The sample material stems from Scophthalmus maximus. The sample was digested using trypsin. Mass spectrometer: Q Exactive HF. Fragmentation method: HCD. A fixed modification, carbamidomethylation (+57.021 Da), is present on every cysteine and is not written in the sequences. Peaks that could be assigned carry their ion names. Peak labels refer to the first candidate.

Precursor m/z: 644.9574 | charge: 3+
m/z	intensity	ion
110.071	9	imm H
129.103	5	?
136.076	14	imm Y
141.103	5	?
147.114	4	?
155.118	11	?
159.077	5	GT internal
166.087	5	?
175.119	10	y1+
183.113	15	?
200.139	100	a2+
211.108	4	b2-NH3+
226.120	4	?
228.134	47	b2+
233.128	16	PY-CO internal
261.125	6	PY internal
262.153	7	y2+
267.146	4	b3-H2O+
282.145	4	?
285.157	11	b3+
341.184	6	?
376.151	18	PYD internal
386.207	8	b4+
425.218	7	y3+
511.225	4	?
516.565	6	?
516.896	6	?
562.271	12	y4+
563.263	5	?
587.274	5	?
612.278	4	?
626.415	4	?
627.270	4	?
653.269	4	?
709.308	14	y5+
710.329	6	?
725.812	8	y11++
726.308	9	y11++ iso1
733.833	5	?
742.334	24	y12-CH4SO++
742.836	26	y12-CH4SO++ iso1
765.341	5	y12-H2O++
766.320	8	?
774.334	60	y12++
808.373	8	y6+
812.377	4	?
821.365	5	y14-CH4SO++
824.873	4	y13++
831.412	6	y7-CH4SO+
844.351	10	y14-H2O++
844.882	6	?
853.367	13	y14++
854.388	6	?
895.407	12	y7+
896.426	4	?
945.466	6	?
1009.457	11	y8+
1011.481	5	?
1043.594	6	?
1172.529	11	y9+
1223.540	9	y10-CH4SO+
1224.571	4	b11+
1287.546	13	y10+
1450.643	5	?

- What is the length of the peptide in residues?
  Peptide length = 16 residues.

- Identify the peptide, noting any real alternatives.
  NLGTPYDYNSVM[Oxidation]HYSR
Conf.: secure, 99%